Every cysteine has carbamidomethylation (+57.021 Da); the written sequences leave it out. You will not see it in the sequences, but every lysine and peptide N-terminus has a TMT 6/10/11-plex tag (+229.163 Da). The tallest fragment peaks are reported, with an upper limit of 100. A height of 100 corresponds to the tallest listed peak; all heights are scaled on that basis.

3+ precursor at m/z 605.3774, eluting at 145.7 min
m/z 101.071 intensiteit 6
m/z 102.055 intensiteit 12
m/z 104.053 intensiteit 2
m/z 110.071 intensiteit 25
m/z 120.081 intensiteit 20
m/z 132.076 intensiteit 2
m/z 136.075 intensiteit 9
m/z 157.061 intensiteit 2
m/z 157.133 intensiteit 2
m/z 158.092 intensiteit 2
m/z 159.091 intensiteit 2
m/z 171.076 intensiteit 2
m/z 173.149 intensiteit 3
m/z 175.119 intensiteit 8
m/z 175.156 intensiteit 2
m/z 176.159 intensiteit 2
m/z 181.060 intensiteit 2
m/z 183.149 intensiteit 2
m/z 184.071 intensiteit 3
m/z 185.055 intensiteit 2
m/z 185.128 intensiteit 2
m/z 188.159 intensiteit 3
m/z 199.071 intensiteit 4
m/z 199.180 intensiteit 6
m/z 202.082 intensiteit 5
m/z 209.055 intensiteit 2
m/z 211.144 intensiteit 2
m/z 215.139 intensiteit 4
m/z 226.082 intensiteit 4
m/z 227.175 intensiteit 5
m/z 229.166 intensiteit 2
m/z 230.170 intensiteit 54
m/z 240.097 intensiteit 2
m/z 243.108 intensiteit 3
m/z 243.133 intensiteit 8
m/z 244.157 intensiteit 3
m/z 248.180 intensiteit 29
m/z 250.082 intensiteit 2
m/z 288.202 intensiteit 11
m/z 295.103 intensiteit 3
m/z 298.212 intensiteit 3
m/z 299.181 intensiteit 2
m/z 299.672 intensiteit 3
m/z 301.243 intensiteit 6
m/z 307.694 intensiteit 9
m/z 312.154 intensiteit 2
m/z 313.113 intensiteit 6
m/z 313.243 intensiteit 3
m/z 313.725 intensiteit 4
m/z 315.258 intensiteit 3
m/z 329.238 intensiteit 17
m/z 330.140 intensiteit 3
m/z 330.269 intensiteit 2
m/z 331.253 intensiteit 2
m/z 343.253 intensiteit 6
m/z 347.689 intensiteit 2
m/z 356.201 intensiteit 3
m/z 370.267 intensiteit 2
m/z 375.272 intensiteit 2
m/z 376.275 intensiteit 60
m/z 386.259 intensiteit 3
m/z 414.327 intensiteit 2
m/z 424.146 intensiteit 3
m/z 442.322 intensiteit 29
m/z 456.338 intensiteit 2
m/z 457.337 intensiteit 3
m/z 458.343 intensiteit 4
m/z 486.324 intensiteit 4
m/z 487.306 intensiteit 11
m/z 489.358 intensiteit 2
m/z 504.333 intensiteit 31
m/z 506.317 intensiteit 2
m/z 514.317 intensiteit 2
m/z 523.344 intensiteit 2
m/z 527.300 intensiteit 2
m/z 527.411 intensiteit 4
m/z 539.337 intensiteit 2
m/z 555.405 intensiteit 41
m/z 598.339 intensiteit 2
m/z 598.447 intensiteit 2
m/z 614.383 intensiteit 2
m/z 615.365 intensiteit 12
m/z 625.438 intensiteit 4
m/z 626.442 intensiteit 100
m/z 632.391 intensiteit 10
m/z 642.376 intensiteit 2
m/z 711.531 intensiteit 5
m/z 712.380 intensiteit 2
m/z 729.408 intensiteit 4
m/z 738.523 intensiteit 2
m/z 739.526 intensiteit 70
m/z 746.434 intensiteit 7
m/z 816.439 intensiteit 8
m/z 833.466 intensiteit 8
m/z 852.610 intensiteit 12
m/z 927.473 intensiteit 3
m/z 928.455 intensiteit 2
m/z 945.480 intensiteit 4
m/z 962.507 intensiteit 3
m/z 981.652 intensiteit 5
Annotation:
* 101.071 = immonium Q
* 102.055 = immonium E
* 157.133 = internal-IA-28
* 184.071 = internal-SN-18
* 185.128 = internal-IA
* 199.180 = internal-LI-28
* 202.082 = internal-SN
* 215.139 = internal-LE-28
* 227.175 = internal-LI
* 230.170 = intact tag
* 243.108 = internal-NQ
* 243.133 = internal-LE
* 244.157 = y2-17^2
* 298.212 = internal-LIA
* 301.243 = a1
* 329.238 = b1
* 330.140 = internal-SNQ
* 376.275 = y1
* 414.327 = a2
* 442.322 = b2
* 486.324 = y2-18
* 487.306 = y2-17
* 504.333 = y2
* 527.411 = a3
* 555.405 = b3
* 598.447 = a4
* 614.383 = y3-18
* 615.365 = y3-17
* 626.442 = b4
* 632.391 = y3
* 711.531 = a5
* 729.408 = y4-17
* 739.526 = b5
* 746.434 = y4
* 816.439 = y5-17
* 833.466 = y5
* 852.610 = b6
* 945.480 = y6-17
* 962.507 = y6
* 981.652 = b7
Call: VLIALLESNQQK
Confidence: 0.99
Modifications: only the fixed ones
Elemental formula: C76[13C]8H146N18[15N]2O23
Calculated monoisotopic mass: 1813.1079 Da
Error: +1.4 ppm
Share of listed intensity explained: 70%
Backbone bonds with an ion: 11 of 11
Protein: Serine--tRNA ligase, mitochondrial (Sars2, Q9JJL8)
Protein positions: 460-471
Protein's organism: Mus musculus
Order not fixed by the main ion series: none

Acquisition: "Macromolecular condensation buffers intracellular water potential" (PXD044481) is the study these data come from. Sample: Mus musculus. Sample details: material: primary lung fibroblasts; tmt channels: control, hypoosmotic, hyperosmotic, low temperature, high temperature (duplicates) mixed in one run. The digest was prepared with trypsin. Fragment spectra were generated by HCD and measured on Q Exactive.